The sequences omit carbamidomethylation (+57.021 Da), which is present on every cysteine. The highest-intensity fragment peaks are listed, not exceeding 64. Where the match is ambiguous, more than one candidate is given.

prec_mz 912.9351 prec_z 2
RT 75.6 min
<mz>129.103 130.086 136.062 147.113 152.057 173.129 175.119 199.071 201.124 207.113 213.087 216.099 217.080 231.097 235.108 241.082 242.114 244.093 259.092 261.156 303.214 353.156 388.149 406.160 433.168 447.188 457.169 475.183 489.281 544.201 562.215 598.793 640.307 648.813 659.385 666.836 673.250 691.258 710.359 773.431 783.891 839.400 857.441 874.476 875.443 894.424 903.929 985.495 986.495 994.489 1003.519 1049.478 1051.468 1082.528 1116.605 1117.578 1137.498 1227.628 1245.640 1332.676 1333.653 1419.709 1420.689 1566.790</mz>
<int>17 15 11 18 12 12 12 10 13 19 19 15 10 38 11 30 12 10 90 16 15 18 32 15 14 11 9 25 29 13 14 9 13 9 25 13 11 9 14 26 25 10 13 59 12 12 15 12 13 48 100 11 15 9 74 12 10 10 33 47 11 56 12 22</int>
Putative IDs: {"EEFSSEIETNGLGERK": "99%"}
Monoisotopic mass: 1823.8537 Da | Error: +1.0 ppm | Explained intensity: 72% | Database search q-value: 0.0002 | Protein match: Protein disulfide-isomerase (pdi-3, G5ED07)
What each peak is:
  1003.519 y9
  259.092 b2
  1116.605 y10
  874.476 y8
  1419.709 y13
  1332.676 y12
  231.097 a2
  1245.640 y11
  388.149 b3-H2O
  241.082 b2-H2O
  489.281 y4
  773.431 y7
  475.183 b4-H2O
  783.891 y14++
  659.385 y6
  1566.790 y14
  207.113 internal FS-CO
  147.113 y1
  129.103 y1-H2O
  216.099 internal TN
  303.214 y2
  130.086 y1-NH3
  903.929 p-H2O++
  406.160 b3
  562.215 b5-H2O
  710.359 y13++
  857.441 y8-NH3
  986.495 y9-NH3
  666.836 y12++
  985.495 y9-H2O
  235.108 internal FS
  199.071 internal SE-H2O
  839.400 y15-H2O++
  217.080 internal SE
  1227.628 y11-H2O
  691.258 b6-H2O

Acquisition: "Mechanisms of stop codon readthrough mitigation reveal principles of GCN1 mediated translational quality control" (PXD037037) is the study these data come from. The study covers Caenorhabditis elegans and Homo sapiens. Enzyme: trypsin. Peptides were fragmented with HCD and the spectra were recorded on Q Exactive HF.